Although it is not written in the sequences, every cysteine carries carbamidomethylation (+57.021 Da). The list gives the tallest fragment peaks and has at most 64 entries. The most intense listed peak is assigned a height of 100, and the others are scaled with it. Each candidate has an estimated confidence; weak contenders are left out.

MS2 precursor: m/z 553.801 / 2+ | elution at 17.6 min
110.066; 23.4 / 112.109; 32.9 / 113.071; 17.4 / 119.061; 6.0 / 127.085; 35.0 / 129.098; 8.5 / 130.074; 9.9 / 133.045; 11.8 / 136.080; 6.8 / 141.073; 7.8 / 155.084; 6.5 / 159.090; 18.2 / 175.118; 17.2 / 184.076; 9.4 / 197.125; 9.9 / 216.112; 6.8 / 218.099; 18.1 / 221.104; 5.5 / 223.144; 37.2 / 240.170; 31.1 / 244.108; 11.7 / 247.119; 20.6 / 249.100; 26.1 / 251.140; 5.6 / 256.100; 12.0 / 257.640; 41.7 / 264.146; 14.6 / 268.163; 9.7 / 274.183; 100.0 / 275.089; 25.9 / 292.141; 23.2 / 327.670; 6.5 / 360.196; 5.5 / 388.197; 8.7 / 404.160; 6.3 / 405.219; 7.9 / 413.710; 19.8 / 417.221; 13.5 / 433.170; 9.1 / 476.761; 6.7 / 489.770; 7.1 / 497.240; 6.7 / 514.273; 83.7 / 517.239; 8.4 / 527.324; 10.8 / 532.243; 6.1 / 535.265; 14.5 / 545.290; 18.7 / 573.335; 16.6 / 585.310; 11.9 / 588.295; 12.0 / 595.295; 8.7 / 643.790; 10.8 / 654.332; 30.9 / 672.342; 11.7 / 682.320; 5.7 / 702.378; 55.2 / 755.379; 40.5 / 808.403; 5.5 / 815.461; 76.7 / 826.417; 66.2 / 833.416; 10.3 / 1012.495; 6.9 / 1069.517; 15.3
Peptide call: [Delta:H(2)C(2)]-QHIEAIDVR
Probability correct: 80%
Could also be: something else 20%
Neutral mass: 1105.587 Da
Fragment assignments: a_1+ = 127.085, b_1+ = 155.084, y_1+ = 175.118, a_2+ = 264.146, y_2+ = 274.183, b_2+ = 292.141, b_3-NH3+ = 388.197, b_3+ = 405.219, y_8++ = 476.761, b_4-NH3+ = 517.239, p-NH3++ = 545.290, y_5+ = 573.335, y_6+ = 702.378, y_7+ = 815.461, b_7+ = 833.416

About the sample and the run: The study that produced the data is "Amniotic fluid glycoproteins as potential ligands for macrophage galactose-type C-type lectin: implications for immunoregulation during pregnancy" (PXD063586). Sampled organism(s): Homo sapiens. For digestion, trypsin was used. Acquisition instrument: Orbitrap Exploris 480.